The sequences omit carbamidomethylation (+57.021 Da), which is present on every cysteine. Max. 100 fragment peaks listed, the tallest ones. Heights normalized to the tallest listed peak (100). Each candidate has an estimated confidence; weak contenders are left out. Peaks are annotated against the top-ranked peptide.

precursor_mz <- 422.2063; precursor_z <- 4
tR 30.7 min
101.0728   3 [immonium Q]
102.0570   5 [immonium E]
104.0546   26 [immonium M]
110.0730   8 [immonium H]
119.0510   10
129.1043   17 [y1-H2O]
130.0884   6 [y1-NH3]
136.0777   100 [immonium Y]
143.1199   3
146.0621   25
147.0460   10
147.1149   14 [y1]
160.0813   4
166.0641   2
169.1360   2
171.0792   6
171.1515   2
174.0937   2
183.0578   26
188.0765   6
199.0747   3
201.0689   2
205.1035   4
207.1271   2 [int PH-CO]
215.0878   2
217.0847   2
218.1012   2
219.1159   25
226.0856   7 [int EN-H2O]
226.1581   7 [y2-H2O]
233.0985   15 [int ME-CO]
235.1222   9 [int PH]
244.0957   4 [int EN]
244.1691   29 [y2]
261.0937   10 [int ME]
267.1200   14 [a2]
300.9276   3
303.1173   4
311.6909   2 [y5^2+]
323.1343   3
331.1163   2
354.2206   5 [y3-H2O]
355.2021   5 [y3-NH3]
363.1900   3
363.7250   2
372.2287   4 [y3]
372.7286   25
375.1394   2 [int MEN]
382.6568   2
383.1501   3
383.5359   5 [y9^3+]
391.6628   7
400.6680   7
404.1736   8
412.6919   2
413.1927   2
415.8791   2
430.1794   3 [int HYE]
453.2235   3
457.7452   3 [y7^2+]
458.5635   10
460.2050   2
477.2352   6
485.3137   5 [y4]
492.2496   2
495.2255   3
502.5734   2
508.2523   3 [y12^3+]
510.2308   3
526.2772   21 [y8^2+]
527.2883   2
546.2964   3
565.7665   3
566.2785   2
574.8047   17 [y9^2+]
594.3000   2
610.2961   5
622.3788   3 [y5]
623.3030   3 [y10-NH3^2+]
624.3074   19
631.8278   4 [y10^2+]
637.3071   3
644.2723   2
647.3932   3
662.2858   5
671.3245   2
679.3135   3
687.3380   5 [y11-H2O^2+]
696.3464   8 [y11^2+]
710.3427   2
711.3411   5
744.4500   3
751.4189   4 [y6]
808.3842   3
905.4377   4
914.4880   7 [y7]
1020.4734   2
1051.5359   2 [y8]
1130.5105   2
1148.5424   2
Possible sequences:
#1 YMENPHYEHIQPK (0.99)
Modified residues: none | Theoretical neutral mass: 1684.7668 Da | Precursor error: +17.4 ppm | Backbone bonds with an ion: 12 of 12 | Order taken from the database: none

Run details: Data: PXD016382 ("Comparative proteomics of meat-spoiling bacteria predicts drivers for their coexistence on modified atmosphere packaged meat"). Sample details: material: bacterial cells; medium: meat simulation medium; time: exponential growth phase. Cleaved with trypsin. Spectra were acquired by HCD fragmentation; the instrument was Q Exactive HF-X.